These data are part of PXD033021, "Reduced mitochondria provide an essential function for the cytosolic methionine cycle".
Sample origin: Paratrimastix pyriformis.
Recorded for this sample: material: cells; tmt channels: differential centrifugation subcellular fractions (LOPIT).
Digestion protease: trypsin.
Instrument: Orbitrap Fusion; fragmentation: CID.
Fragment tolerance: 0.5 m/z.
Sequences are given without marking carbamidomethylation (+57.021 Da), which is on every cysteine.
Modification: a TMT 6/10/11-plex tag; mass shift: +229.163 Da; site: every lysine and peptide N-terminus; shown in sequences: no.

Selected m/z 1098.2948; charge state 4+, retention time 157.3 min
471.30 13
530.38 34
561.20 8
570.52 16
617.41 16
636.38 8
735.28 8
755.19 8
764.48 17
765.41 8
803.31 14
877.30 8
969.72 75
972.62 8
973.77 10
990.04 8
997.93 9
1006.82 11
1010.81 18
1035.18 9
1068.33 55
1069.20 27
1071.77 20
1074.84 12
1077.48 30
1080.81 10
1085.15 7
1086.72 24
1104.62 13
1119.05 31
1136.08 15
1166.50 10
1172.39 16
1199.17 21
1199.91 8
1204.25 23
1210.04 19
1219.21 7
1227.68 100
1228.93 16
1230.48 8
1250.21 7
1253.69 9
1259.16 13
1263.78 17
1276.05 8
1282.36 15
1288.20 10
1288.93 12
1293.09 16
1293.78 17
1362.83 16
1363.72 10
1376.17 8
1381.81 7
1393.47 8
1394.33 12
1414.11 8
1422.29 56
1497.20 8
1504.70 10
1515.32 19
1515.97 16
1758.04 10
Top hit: QLVANGCMCVGEGSNMGCTPEAIEVLQHAGLLFSPGK
Assignment confidence: good, 90%
PTMs: only the fixed ones
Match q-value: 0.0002
Measured neutral mass: 4389.150 Da
Residues the ladder does not order: Q1-L2, A4-C7, M8-C9, G11-G13, S14-N15, G17-C18, P20-V25, L26-L32, P35-K37
Peak assignments: 471.30 b2, 530.38 y3, 570.52 b3, 617.41 y4, 764.48 y5, 765.41 y5 13C, 969.72 b16^2+, 972.62 b7, 973.77 y7-NH3, 1068.33 y18^2+, 1086.72 b8-NH3, 1119.05 y19^2+, 1263.78 b9, 1293.09 y22^2+, 1362.83 b10, 1363.72 b10 13C, 1393.47 y24^2+, 1497.20 y12